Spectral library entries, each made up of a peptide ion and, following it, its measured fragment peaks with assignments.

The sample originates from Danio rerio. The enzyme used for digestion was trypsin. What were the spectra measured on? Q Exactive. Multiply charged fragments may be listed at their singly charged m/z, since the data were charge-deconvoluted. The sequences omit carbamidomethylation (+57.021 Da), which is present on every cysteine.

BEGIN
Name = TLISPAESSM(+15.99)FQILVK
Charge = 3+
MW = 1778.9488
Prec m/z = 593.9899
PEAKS
- 101.071  11 <Q immonium>
- 102.055  10 <E immonium>
- 110.071  3
- 120.081  30 <F immonium>
- 129.102  12 <y1-H2O>
- 130.086  15 <y1-NH3>
- 133.086  6
- 136.076  7
- 141.102  9 <int(PA-CO)>
- 143.118  9
- 147.113  30 <y1>
- 157.097  5 <int(SP-CO)>
- 169.097  17 <int(PA)>
- 171.112  4
- 173.128  6 <int(IS-CO)>
- 185.091  7 <int(SP)>
- 185.164  8 <int(LV-CO)>
- 186.123  3
- 187.144  100 <a2>
- 197.129  3 <b2-H2O>
- 199.180  37 <int(LI-CO)>
- 201.123  12 <int(IS)>
- 204.134  11
- 213.159  4 <int(LV)>
- 215.139  46 <b2>
- 219.149  9
- 227.175  35 <int(LI)>
- 235.108  3
- 239.094  3
- 242.149  3 <int(QI)>
- 246.181  14 <y2>
- 247.144  4
- 255.144  8
- 256.130  5 <int(SPA)>
- 276.135  7 <int(FQ)>
- 298.139  12 <int(PAE)>
- 299.061  6
- 326.245  3 <int(ILV)>
- 328.222  4 <b3>
- 355.070  5
- 356.070  8
- 359.266  11 <y3>
- 376.183  3
- 385.170  9 <int(SPAE)>
- 389.217  4 <int(FQI)>
- 447.220  4
- 472.349  7 <y4>
- 503.742  3
- 520.247  4
- 600.406  4 <y5>
- 611.778  3
- 684.357  4
- 731.345  4
- 747.477  20 <y6>
- 778.350  3
- 894.509  3 <y7>
- 935.432  7
- 1068.568  7 <y9>
- 1121.498  4
- 1133.618  3 <y10-CH4SO>
- 1197.610  6 <y10>
- 1309.573  13
- 1365.704  11 <y12>
- 1456.638  11
END
Estimated probability: 99%